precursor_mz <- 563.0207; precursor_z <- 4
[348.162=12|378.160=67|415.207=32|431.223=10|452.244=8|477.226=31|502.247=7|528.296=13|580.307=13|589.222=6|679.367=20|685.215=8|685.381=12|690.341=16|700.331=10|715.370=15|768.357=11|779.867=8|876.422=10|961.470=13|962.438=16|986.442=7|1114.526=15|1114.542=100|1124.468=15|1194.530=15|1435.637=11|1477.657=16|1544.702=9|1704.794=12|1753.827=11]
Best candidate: YDVVVNANQNPGTYWIHMK, probability 90%
Mods: none
Matched intensity: 53%
Bond coverage: 5 of 18
Protein match: Laccase BP76 (A0A0S3AND7)
Location: 332-350
Observed mass: 2248.054 Da
What each peak is:
[348.162=12 [n/a]|378.160=67 [b3]|415.207=32 [y3]|431.223=10 [n/a]|452.244=8 [n/a]|477.226=31 [b4]|502.247=7 [n/a]|528.296=13 [y4]|580.307=13 [n/a]|589.222=6 [n/a]|679.367=20 [n/a]|685.215=8 [n/a]|685.381=12 [n/a]|690.341=16 [b6]|700.331=10 [n/a]|715.370=15 [n/a]|768.357=11 [n/a]|779.867=8 [n/a]|876.422=10 [n/a]|961.470=13 [y7-17]|962.438=16 [n/a]|986.442=7 [b9-17]|1114.526=15 [n/a]|1114.542=100 [y9-18]|1124.468=15 [n/a]|1194.530=15 [n/a]|1435.637=11 [n/a]|1477.657=16 [n/a]|1544.702=9 [n/a]|1704.794=12 [b15-17]|1753.827=11 [n/a]]

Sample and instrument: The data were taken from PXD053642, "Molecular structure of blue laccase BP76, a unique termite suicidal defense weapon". The specimen is from Neocapritermes taracua. Experimental condition: material: purified blue laccase BP76 protein; extract: LysC and trypsin digest. Proteolytic enzyme: trypsin. Run on timsTOF SCP.